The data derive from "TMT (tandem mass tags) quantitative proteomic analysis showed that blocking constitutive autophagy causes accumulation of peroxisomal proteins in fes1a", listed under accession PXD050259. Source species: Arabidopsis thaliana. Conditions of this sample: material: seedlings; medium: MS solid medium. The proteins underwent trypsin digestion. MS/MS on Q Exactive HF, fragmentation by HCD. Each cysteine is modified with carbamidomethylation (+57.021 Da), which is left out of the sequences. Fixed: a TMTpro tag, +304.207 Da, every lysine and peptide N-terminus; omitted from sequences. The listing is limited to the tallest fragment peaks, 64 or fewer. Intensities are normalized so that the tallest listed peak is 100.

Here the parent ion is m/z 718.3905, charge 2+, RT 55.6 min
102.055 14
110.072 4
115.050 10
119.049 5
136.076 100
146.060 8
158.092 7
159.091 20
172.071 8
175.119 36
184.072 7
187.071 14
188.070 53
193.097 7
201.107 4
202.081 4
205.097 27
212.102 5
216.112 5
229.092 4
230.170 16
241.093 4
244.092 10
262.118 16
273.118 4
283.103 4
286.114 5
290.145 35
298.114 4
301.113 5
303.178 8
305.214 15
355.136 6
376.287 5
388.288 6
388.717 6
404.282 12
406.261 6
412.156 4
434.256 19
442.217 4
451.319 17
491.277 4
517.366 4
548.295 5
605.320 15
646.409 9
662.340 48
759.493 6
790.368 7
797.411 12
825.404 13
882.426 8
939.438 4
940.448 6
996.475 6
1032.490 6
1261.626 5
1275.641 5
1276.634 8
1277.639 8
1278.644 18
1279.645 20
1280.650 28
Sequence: VLELNASDDR, probability 0.99
Intensity explained: 20% | Backbone bonds with an ion: 6 of 9 | Residues whose order the peaks leave open: N5-D8
Fragment annotation: 102.055 immonium E; 158.092 y1-NH3; 175.119 y1; 273.118 y2-NH3; 290.145 y2; 305.214 tag ion; 376.287 a1; 404.282 b1; 517.366 b2; 646.409 b3; 759.493 b4; 790.368 y7; 1032.490 y9
Likely co-fragmented peptide: EGGGGYGGGEGGGYGGSGGGGGW (3+, m/z 717.31): 205.097 y1; 262.118 y2; 491.277 b2; 548.295 b3; 605.320 b4; 662.340 b5; 825.404 b6; 882.426 b7; 996.475 b9